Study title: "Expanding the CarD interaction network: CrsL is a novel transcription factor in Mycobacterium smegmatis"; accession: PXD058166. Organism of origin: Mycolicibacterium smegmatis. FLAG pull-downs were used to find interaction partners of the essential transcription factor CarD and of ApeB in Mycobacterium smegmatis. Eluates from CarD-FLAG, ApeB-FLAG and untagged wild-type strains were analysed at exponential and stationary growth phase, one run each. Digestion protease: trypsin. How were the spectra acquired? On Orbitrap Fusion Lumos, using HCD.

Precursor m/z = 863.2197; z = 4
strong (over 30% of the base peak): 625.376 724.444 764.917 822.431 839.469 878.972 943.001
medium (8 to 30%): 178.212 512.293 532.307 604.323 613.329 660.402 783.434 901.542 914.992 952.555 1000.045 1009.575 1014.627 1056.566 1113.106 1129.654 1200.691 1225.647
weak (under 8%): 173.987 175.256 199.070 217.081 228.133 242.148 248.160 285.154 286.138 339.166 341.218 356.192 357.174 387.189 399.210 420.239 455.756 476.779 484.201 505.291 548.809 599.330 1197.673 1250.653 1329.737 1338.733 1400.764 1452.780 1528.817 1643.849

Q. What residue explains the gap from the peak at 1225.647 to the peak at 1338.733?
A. The step is 113.086; leucine or isoleucine (L/I) has residue mass 113.084 and matches it.

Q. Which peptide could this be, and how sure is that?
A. RNQLLVDLGSELNLGAIDGAAEADLGALKGQVTK
Posterior probability: 99%

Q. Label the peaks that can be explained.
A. 199.070 internal SE-H2O, 217.081 internal SE, 228.133 internal LN, 242.148 internal QL, 248.160 y2, 285.154 internal NLG, 286.138 internal DLG, 339.166 internal ELN-H2O, 341.218 internal LNL, 356.192 internal NQL, 357.174 internal ELN, 387.189 internal LGSE, 399.210 b3, 420.239 b7++, 476.779 b8++, 505.291 b9++, 512.293 b4, 532.307 y5, 548.809 b10++, 604.323 b11-H2O++, 613.329 b11++, 625.376 b5, 660.402 y6, 724.444 b6, 764.917 y16++, 783.434 b14++, 822.431 y17++, 839.469 b7, 878.972 y18++, 901.542 y9, 943.001 y20++, 952.555 b8, 1009.575 b9, 1014.627 y10, 1056.566 y22++, 1113.106 y23++, 1129.654 y11, 1200.691 y12, 1225.647 b11, 1329.737 y13, 1338.733 b12, 1400.764 y14, 1452.780 b13, 1528.817 y16, 1643.849 y17

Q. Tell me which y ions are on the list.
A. y2, y5, y6, y9, y10, y11, y12, y13, y14, y16, y17, y18, y20, y22 and y23.

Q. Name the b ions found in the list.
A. b3, b4, b5, b6, b7, b8, b9, b10, b11, b12, b13 and b14.